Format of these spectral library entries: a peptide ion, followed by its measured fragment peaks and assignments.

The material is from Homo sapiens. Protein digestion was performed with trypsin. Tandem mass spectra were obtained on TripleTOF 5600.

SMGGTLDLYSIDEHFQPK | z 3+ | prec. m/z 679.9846
mz 84.043 intens 30 (Imm-E-H2O),
mz 84.081 intens 25 (Imm-K-NH3),
mz 86.097 intens 72 (Imm-L/I),
mz 120.081 intens 59 (Imm-F),
mz 129.100 intens 41,
mz 136.075 intens 36 (Imm-Y),
mz 143.081 intens 97,
mz 191.083 intens 100 (a2+),
mz 201.123 intens 24,
mz 216.097 intens 20,
mz 216.138 intens 24,
mz 219.081 intens 38 (b2+),
mz 229.115 intens 25,
mz 258.104 intens 20,
mz 361.158 intens 19,
mz 398.201 intens 25,
mz 426.205 intens 40,
mz 426.230 intens 23,
mz 446.237 intens 38,
mz 479.261 intens 21,
mz 511.280 intens 22,
mz 519.295 intens 25 (y4+),
mz 539.290 intens 43,
mz 539.321 intens 25,
mz 559.319 intens 50,
mz 582.254 intens 22,
mz 610.302 intens 30,
mz 610.330 intens 36,
mz 610.351 intens 27,
mz 630.344 intens 45,
mz 630.363 intens 45,
mz 656.335 intens 25,
mz 671.357 intens 27,
mz 723.426 intens 32,
mz 747.354 intens 24,
mz 749.352 intens 22,
mz 759.398 intens 28,
mz 759.422 intens 20,
mz 785.402 intens 20 (y6+),
mz 802.906 intens 22 (y13++),
mz 829.414 intens 23,
mz 846.434 intens 33,
mz 852.444 intens 19,
mz 900.412 intens 56 (y7+),
mz 901.518 intens 27,
mz 901.554 intens 48,
mz 910.446 intens 37 (y16++),
mz 912.907 intens 36,
mz 933.445 intens 49,
mz 933.482 intens 22,
mz 966.458 intens 27,
mz 1013.511 intens 35 (y8+),
mz 1020.448 intens 30,
mz 1099.481 intens 20,
mz 1100.518 intens 55,
mz 1100.551 intens 41 (y9+),
mz 1123.479 intens 19,
mz 1263.565 intens 49,
mz 1263.600 intens 49 (y10+),
mz 1376.671 intens 23 (y11+),
mz 1491.740 intens 35 (y12+)
Confidence in the match: firm, 99%